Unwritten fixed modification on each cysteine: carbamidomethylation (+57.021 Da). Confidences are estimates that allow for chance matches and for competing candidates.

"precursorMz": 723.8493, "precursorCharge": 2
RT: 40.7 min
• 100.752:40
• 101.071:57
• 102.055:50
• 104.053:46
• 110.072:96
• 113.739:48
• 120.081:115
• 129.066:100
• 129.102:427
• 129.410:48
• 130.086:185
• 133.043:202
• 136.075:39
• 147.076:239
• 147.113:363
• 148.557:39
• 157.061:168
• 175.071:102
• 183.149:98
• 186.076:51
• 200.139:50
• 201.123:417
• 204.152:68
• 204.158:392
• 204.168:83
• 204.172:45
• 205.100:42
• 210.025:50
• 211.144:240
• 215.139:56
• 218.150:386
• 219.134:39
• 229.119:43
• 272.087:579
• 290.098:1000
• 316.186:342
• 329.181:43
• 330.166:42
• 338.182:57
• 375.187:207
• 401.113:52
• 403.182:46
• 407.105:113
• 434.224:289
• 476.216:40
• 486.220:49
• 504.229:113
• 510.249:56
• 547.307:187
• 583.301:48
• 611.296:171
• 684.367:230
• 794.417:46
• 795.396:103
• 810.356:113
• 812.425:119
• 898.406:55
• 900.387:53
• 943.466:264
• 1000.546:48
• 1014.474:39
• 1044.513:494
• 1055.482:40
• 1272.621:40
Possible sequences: unidentified
Observed mass: 1445.684 Da

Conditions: The digest was prepared with trypsin. The peptides were measured on Q Exactive.